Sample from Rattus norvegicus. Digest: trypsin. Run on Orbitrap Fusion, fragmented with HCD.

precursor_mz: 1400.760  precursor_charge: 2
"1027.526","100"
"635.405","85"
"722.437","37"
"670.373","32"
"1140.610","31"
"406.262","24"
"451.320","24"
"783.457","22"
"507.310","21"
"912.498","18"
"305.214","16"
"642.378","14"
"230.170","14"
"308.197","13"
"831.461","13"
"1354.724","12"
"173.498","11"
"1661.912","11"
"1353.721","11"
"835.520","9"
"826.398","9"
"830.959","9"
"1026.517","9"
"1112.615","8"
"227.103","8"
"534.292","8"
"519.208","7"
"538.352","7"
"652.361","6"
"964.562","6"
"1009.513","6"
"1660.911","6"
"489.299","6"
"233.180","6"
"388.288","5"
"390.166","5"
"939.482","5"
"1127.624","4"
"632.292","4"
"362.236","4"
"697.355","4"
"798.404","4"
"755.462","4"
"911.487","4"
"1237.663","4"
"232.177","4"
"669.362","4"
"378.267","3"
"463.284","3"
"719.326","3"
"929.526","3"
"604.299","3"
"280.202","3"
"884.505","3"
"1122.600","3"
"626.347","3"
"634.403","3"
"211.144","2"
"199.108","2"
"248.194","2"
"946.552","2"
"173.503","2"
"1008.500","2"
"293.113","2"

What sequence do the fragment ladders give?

The precursor at m/z 1400.760 with charge 2+ has a neutral mass of 2799.505 Da.

y ladder as read from the C-terminus, with water plus a proton (19.018) as the base:
y1 451.320: +432.302 = K(+304.21)
y2 538.352: +87.032 = S
y3 635.405: +97.053 = P
y4 722.437: +87.032 = S
y5 835.520: +113.083 = L/I
y6 964.562: +129.042 = E
y7 1127.624: +163.062 = Y
y9 1353.721: +226.097 = a gap consistent with E + P
y 1660.911: +307.190 = residues left unassigned
Subtract the last y ion from the whole peptide (MH+): 1139.60 = residues left unassigned

Starting from a proton (1.007), the b series reads from the N-terminus:
b1 406.262: +405.255 = T with the terminal +304.21
b2 507.310: +101.048 = T
b3 670.373: +163.063 = Y
b4 783.457: +113.084 = L/I
b5 912.498: +129.041 = E
b6 1027.526: +115.028 = D
b7 1140.610: +113.084 = L/I
b8 1237.663: +97.053 = P

Between the cleavages of b 1237.663 and y 1353.721, by the precursor mass: 210.14 = a gap consistent with L/I + P

What the steps support is [+304.2071]-TTYLEDLP{210.14}{226.097}YELSPSK[+304.2071]; they leave the rest open. Leu and Ile weigh the same, so both are written L.

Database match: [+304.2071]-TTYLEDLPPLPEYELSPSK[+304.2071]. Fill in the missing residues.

PL weighs 210.137, for the gap of 210.14.
PE weighs 226.095, for the gap of 226.097.
The whole peptide comes to 2799.508 Da, against 2799.505 measured.

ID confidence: 0.99
What each peak is: 199.108: internal PE-CO, 211.144: internal LP, 227.103: internal PE, 293.113: internal EY, 305.214: intact tag, 308.197: internal LPP, 378.267: a(1), 390.166: internal PEY, 406.262: b(1), 451.320: y(1), 489.299: b(2)-H2O, 507.310: b(2), 519.208: internal PEYE, 534.292: internal PPLPE, 538.352: y(2), 632.292: internal PEYEL, 635.405: y(3), 642.378: a(3), 652.361: b(3)-H2O, 670.373: b(3), 697.355: internal PPLPEY, 719.326: internal PEYELS, 722.437: y(4), 755.462: a(4), 783.457: b(4), 830.959: y(12)++, 831.461: y(12)++ iso1, 835.520: y(5), 884.505: a(5), 912.498: b(5), 946.552: y(6)-H2O, 964.562: y(6), 1009.513: b(6)-H2O, 1027.526: b(6), 1112.615: a(7), 1122.600: b(7)-H2O, 1127.624: y(7), 1140.610: b(7), 1237.663: b(8), 1353.721: y(9), 1354.724: y(9) iso1, 1660.911: y(12), 1661.912: y(12) iso1